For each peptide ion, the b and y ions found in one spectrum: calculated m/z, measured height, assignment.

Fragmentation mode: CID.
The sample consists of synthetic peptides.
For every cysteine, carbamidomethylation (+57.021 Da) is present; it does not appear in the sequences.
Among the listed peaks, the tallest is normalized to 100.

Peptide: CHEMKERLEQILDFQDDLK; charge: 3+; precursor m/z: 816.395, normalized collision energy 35
260.197 (rel. 14) (y2)
298.097 (rel. 18) (b2)
375.224 (rel. 8) (y3)
383.193 (rel. 1) (y6 2+)
427.139 (rel. 14) (b3)
486.213 (rel. 4) (b7 2+)
490.251 (rel. 5) (y4)
497.248 (rel. 1) (y8 2+)
542.755 (rel. 1) (b8 2+)
553.790 (rel. 1) (y9 2+)
558.180 (rel. 8) (b4)
607.276 (rel. 12) (b9 2+)
618.309 (rel. 5) (y5)
671.306 (rel. 17) (b10 2+)
682.341 (rel. 2) (y11 2+)
686.275 (rel. 14) (b5)
727.848 (rel. 36) (b11 2+)
738.883 (rel. 9) (y12 2+)
765.378 (rel. 57) (y6)
784.390 (rel. 53) (b12 2+)
841.903 (rel. 36) (b13 2+)
880.405 (rel. 39) (y7)
881.455 (rel. 29) (y14 2+)
915.437 (rel. 13) (b14 2+)
945.502 (rel. 27) (y15 2+)
971.419 (rel. 8) (b7)
979.467 (rel. 10) (b15 2+)
993.489 (rel. 37) (y8)
1011.022 (rel. 50) (y16 2+)
1036.980 (rel. 29) (b16 2+)
1075.544 (rel. 34) (y17 2+)
1084.503 (rel. 2) (b8)
1094.494 (rel. 100) (b17 2+)
1106.573 (rel. 18) (y9)
1144.073 (rel. 8) (y18 2+)
1151.036 (rel. 29) (b18 2+)
1213.545 (rel. 7) (b9)
1234.631 (rel. 6) (y10)
1341.604 (rel. 4) (b10)
1363.674 (rel. 3) (y11)
1454.688 (rel. 4) (b11)
1476.758 (rel. 4) (y12)
1682.799 (rel. 1) (b13)

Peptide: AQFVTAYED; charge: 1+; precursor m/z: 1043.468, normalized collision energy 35
347.171 (rel. 2) (b3)
426.151 (rel. 7) (y3)
446.240 (rel. 5) (b4)
547.287 (rel. 8) (b5)
598.235 (rel. 19) (y5)
618.325 (rel. 42) (b6)
697.304 (rel. 9) (y6)
781.388 (rel. 79) (b7)
844.372 (rel. 16) (y7)
910.430 (rel. 100) (b8)

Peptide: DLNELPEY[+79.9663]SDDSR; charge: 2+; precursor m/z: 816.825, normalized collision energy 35
262.151 (rel. 1) (y2)
343.161 (rel. 2) (b3)
377.178 (rel. 1) (y3)
411.637 (rel. 2) (y6 2+)
472.204 (rel. 13) (b4)
579.237 (rel. 3) (y5)
581.227 (rel. 1) (y9 2+)
585.288 (rel. 25) (b5)
645.748 (rel. 3) (y10 2+)
702.769 (rel. 9) (y11 2+)
759.311 (rel. 5) (y12 2+)
951.309 (rel. 2) (y7)
1048.362 (rel. 100) (y8)
1054.413 (rel. 3) (b8)
1141.445 (rel. 1) (b9)
1161.446 (rel. 13) (y9)
1290.489 (rel. 2) (y10)
1371.499 (rel. 1) (b11)

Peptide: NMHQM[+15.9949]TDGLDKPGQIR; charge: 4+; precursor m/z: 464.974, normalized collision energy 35
175.119 (rel. 2) (y1)
285.672 (rel. 10) (y5 2+)
288.203 (rel. 1) (y2)
309.519 (rel. 1) (y8 3+)
328.526 (rel. 3) (y9 3+)
329.625 (rel. 7) (b5 2+)
349.719 (rel. 9) (y6 2+)
366.868 (rel. 5) (y10 3+)
380.149 (rel. 14) (b6 2+)
383.150 (rel. 1) (b3)
400.551 (rel. 9) (y11 3+)
407.233 (rel. 27) (y7 2+)
416.262 (rel. 2) (y3)
429.853 (rel. 5) (b11 3+)
437.663 (rel. 21) (b7 2+)
449.563 (rel. 11) (y12 3+)
473.283 (rel. 2) (y4)
481.211 (rel. 5) (b13 3+)
492.285 (rel. 42) (y9 2+)
522.716 (rel. 2) (b9 2+)
523.898 (rel. 1) (b14 3+)
549.799 (rel. 100) (y10 2+)
561.592 (rel. 2) (b15 3+)
570.336 (rel. 13) (y5)
580.229 (rel. 3) (b10 2+)
581.615 (rel. 16) (y15 3+)
600.323 (rel. 48) (y11 2+)
658.244 (rel. 7) (b5)
759.291 (rel. 2) (b6)

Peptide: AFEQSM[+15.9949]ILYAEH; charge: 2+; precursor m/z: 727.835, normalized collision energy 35
219.113 (rel. 5) (b2)
285.119 (rel. 8) (y2)
348.155 (rel. 6) (b3)
356.156 (rel. 43) (y3)
373.198 (rel. 1) (y6 2+)
446.715 (rel. 2) (y7 2+)
476.214 (rel. 5) (b4)
490.231 (rel. 1) (y8 2+)
519.220 (rel. 100) (y4)
554.261 (rel. 11) (y9 2+)
563.246 (rel. 12) (b5)
618.782 (rel. 25) (y10 2+)
632.304 (rel. 42) (y5)
692.316 (rel. 16) (y11 2+)
710.281 (rel. 76) (b6)
745.388 (rel. 24) (y6)
823.365 (rel. 29) (b7)
892.423 (rel. 19) (y7)
936.450 (rel. 73) (b8)
979.455 (rel. 47) (y8)
1099.513 (rel. 45) (b9)
1107.514 (rel. 23) (y9)
1170.550 (rel. 9) (b10)
1236.557 (rel. 10) (y10)
1299.593 (rel. 15) (b11)